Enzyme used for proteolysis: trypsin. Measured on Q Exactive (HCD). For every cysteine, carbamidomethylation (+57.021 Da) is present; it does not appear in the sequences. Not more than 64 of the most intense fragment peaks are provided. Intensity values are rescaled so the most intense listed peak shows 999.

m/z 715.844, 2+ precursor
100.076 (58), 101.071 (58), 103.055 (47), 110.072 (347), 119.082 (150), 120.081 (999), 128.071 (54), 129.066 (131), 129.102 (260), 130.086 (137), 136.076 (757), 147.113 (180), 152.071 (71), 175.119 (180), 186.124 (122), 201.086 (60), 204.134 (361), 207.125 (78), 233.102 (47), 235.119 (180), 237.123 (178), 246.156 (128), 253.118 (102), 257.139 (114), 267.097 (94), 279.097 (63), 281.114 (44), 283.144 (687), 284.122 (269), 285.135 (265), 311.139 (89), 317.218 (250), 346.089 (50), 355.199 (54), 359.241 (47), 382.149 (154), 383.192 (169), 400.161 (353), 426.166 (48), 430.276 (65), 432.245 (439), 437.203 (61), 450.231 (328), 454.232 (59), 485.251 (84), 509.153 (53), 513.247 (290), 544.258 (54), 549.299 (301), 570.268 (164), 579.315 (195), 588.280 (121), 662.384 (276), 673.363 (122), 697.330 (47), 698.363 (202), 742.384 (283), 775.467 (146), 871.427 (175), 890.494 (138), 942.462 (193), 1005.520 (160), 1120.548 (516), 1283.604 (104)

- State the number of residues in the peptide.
  The peptide is 12 residues long.

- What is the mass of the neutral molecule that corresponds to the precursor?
  Taking the proton mass 1.00728 off the m/z and then multiplying by 2 gives 1429.673 Da.

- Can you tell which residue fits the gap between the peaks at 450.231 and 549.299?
  Observed 99.068, residue mass 99.068, matched to valine (V).

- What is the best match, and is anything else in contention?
  1. FYDDDLLVSTSR (confidence 0.99)

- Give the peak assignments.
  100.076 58 ?
101.071 58 ?
103.055 47 ?
110.072 347 ?
119.082 150 ?
120.081 999 imm F
128.071 54 ?
129.066 131 ?
129.102 260 ?
130.086 137 ?
136.076 757 imm Y
147.113 180 ?
152.071 71 ?
175.119 180 y1
186.124 122 ?
201.086 60 ?
204.134 361 ?
207.125 78 ?
233.102 47 ?
235.119 180 ?
237.123 178 ?
246.156 128 ?
253.118 102 ?
257.139 114 ?
267.097 94 ?
279.097 63 ?
281.114 44 ?
283.144 687 a2
284.122 269 ?
285.135 265 ?
311.139 89 b2
317.218 250 ?
346.089 50 DDD internal
355.199 54 ?
359.241 47 ?
382.149 154 ?
383.192 169 ?
400.161 353 ?
426.166 48 b3
430.276 65 ?
432.245 439 ?
437.203 61 ?
450.231 328 y4
454.232 59 ?
485.251 84 ?
509.153 53 YDDD internal
513.247 290 ?
544.258 54 ?
549.299 301 y5
570.268 164 ?
579.315 195 ?
588.280 121 ?
662.384 276 y6
673.363 122 ?
697.330 47 ?
698.363 202 ?
742.384 283 ?
775.467 146 y7
871.427 175 ?
890.494 138 y8
942.462 193 ?
1005.520 160 y9
1120.548 516 y10
1283.604 104 y11

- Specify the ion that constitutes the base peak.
  For m/z 120.081, the assignment is imm F: the immonium ion of phenylalanine.

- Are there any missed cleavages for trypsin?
  Zero missed sites.